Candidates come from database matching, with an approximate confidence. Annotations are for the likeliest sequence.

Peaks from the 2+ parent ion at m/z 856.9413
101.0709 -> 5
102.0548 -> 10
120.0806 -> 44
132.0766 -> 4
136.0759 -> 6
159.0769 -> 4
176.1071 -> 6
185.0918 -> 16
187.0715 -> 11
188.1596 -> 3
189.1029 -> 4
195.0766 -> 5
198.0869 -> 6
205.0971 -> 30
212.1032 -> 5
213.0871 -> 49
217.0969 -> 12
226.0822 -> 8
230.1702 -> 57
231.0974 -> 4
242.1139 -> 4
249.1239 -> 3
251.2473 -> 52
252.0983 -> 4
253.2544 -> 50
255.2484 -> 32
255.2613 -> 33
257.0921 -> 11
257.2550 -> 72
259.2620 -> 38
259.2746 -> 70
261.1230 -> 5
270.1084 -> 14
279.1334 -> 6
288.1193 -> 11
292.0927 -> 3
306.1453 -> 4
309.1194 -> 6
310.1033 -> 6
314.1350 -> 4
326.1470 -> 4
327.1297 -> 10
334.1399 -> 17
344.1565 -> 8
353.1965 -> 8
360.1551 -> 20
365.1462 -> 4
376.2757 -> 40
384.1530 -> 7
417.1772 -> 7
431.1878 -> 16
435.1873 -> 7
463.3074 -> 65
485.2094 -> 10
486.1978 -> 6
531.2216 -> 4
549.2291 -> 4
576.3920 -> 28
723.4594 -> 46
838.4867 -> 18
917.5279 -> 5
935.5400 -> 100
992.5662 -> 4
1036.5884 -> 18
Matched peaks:
376.2757 y1
463.3074 y2
576.3920 y3
723.4594 y4
838.4867 y5
935.5400 y6
1036.5884 y7
205.0971 b2
334.1399 b3
435.1873 b4
549.2291 b5
917.5279 y6-H2O
417.1772 b4-H2O
531.2216 b5-H2O
306.1453 a3
270.1084 internal GET-H2O
288.1193 internal GET
314.1350 internal TPD
326.1470 internal TNQ-H2O
344.1565 internal TNQ
360.1551 internal PDF
101.0709 immonium Q
102.0548 immonium E
120.0806 immonium F
230.1702 tag ion
Peptide matches:
* FGETNQTPDFLSK(tmt), 99%
Chemical formula: C74[13C]4H118N17[15N]O25
Calculated mass: 1711.8620 Da
Explained intensity: 48%
Source protein: Elongation factor 1-gamma (MGAL_10B038562, A0A8B6FH66)
Residues: 36-48
Organism: Mytilus galloprovincialis
Measured neutral mass: 1711.868 Da
Order not fixed by the main ion series: F1-G2

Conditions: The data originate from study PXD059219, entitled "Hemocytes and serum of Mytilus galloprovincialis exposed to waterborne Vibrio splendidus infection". Taxonomy: Mytilus galloprovincialis. Digest: trypsin. Acquisition was done on LTQ Orbitrap Elite.